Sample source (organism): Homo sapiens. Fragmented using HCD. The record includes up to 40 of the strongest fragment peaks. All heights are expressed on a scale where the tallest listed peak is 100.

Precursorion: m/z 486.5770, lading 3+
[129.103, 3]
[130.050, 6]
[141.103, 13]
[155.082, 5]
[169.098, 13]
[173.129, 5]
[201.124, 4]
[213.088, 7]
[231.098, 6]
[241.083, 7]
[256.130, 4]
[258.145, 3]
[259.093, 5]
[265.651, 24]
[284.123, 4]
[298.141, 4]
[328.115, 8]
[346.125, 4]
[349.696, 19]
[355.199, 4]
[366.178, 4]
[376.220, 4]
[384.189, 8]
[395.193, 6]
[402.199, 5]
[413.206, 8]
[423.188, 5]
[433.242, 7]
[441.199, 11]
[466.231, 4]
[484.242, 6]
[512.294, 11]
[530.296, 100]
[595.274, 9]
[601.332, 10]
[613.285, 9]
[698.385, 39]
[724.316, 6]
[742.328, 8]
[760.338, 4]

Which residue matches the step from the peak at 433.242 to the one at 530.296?
The step is 97.054; proline (P) has residue mass 97.053 and matches it.

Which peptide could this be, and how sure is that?
EESLATEPAPGTQK
Reliability: 0.99

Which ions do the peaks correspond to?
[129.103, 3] [y1-18]
[130.050, 6] [?]
[141.103, 13] [PA-28 internal]
[155.082, 5] [PG internal]
[169.098, 13] [PA internal]
[173.129, 5] [SL-28 internal]
[201.124, 4] [SL internal]
[213.088, 7] [?]
[231.098, 6] [a2]
[241.083, 7] [b2-18]
[256.130, 4] [PGT internal]
[258.145, 3] [y2-17]
[259.093, 5] [b2]
[265.651, 24] [y5^2]
[284.123, 4] [?]
[298.141, 4] [EPA internal]
[328.115, 8] [b3-18]
[346.125, 4] [b3]
[349.696, 19] [y7^2]
[355.199, 4] [?]
[366.178, 4] [?]
[376.220, 4] [y3]
[384.189, 8] [PGTQ internal]
[395.193, 6] [EPAP internal]
[402.199, 5] [?]
[413.206, 8] [?]
[423.188, 5] [?]
[433.242, 7] [y4]
[441.199, 11] [b4-18]
[466.231, 4] [?]
[484.242, 6] [?]
[512.294, 11] [?]
[530.296, 100] [y5]
[595.274, 9] [?]
[601.332, 10] [y6]
[613.285, 9] [b6-18]
[698.385, 39] [y7]
[724.316, 6] [?]
[742.328, 8] [b7-18]
[760.338, 4] [b7]

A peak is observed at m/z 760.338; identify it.
m/z 760.338 is labelled b7, which refers to the first 7 residues (EESLATE), charge 1+.

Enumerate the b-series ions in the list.
b2, b3 and b7.

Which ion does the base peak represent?
Peak at m/z 530.296, assigned y5: the last 5 residues (PGTQK), charge 1+.